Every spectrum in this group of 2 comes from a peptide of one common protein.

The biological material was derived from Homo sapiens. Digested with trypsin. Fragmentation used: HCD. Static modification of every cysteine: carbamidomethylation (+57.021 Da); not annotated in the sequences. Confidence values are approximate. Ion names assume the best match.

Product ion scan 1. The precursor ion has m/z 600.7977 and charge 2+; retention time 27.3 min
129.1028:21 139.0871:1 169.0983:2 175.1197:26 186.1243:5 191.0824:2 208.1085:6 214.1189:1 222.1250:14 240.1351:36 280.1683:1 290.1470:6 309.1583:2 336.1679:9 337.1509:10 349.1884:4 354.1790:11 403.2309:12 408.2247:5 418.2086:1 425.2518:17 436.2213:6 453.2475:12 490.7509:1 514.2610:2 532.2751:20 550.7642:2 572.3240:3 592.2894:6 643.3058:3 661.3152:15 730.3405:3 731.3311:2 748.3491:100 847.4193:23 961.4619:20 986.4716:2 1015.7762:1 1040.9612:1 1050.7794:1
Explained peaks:
175.1197  y1 +R
290.1470  y2 +D
403.2309  y3 +L
532.2751  y4 +E
661.3152  y5 +E
748.3491  y6 +S
847.4193  y7 +V
961.4619  y8 +N
240.1351  b2 +[-17.0265]-QK
354.1790  b3 +N
453.2475  b4 +V
514.2610  y4-H2O
643.3058  y5-H2O
730.3405  y6-H2O
222.1250  b2-H2O
336.1679  b3-H2O
337.1509  b3-NH3
436.2213  b4-NH3
425.2518  a4
592.2894  parent-NH3++
186.1243  internal-NV-CO
214.1189  internal-NV
ID: [-17.0265]-QKNVSEELDR
How sure: 0.99

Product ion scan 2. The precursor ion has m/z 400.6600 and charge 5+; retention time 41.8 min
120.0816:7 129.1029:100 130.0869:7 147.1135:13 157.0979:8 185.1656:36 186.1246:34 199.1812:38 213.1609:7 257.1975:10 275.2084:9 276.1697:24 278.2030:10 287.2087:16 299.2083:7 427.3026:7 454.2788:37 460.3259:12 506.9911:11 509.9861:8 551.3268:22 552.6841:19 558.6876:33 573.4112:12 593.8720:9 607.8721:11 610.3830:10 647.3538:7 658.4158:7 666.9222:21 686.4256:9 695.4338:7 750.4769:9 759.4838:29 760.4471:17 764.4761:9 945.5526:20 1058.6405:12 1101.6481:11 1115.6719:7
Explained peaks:
147.1135  y1 +K
275.2084  y2 +K
460.3259  y4 +GK
573.4112  y5 +L
287.2087  y5++
610.3830  y10++
666.9222  y11++ +L
759.4838  y13++ +GK
558.6876  y15+++ +GV
213.1609  b2 +VL
129.1029  y1-H2O
130.0869  y1-NH3
257.1975  y2-H2O
658.4158  y11-NH3++
750.4769  y13-H2O++
185.1656  a2
299.2083  internal-GKL
427.3026  internal-LGKK
ID: VLIGVGKLLRVYDLGKKK
How sure: 0.90

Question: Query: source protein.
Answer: Splicing factor 3B subunit 3 (SF3B3, Q15393).

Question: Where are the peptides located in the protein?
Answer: VLIGVGKLLRVYDLGKKK (959-976), QKNVSEELDR (1190-1199).

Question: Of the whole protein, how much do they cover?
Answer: Coverage by residue: 28 of 1217 (2%).